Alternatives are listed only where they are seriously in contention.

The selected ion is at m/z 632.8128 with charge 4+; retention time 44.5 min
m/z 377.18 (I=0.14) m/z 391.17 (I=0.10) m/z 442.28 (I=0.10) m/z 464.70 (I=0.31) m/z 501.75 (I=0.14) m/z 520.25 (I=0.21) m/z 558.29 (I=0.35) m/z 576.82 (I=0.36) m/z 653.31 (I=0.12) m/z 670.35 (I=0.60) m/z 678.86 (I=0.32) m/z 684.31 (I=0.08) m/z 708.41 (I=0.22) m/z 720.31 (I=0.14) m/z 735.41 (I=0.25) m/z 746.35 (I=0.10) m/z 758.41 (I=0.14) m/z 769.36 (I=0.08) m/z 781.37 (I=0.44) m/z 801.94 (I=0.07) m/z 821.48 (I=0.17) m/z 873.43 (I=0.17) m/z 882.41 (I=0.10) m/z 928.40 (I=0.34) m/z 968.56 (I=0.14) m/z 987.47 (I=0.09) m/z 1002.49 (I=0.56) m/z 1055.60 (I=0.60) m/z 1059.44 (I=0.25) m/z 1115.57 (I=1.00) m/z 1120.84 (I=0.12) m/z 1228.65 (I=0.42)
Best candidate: AHPDVFNM[Oxidation]MLQILEDGRLTD[Dehydrated]SK (20%) or AHPDVFNM[Oxidation]MLQILEDGRLT[Dehydrated]DSK (10%) or AHPDVFNM[Oxidation]MLQILEDGRLTDS[Dehydrated]K (5%) or none of these (65%)
Neutral mass: 2527.222 Da
Ion assignments (top candidate):
m/z 377.18 (I=0.14) [unassigned] m/z 391.17 (I=0.10) [unassigned] m/z 442.28 (I=0.10) [unassigned] m/z 464.70 (I=0.31) [b8++] m/z 501.75 (I=0.14) [y9++] m/z 520.25 (I=0.21) [b5] m/z 558.29 (I=0.35) [y10++] m/z 576.82 (I=0.36) [unassigned] m/z 653.31 (I=0.12) [unassigned] m/z 670.35 (I=0.60) [y12-NH3++] m/z 678.86 (I=0.32) [y12++] m/z 684.31 (I=0.08) [unassigned] m/z 708.41 (I=0.22) [unassigned] m/z 720.31 (I=0.14) [unassigned] m/z 735.41 (I=0.25) [y13++] m/z 746.35 (I=0.10) [unassigned] m/z 758.41 (I=0.14) [y7] m/z 769.36 (I=0.08) [unassigned] m/z 781.37 (I=0.44) [b7] m/z 801.94 (I=0.07) [unassigned] m/z 821.48 (I=0.17) [unassigned] m/z 873.43 (I=0.17) [unassigned] m/z 882.41 (I=0.10) [unassigned] m/z 928.40 (I=0.34) [b8] m/z 968.56 (I=0.14) [unassigned] m/z 987.47 (I=0.09) [unassigned] m/z 1002.49 (I=0.56) [y9] m/z 1055.60 (I=0.60) [unassigned] m/z 1059.44 (I=0.25) [b9] m/z 1115.57 (I=1.00) [y10] m/z 1120.84 (I=0.12) [unassigned] m/z 1228.65 (I=0.42) [y11]

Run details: organism=Arabidopsis thaliana. The sample: material: rosette leaf, StrepTactin affinity eluate. Enzyme: trypsin. Measured on Q Exactive.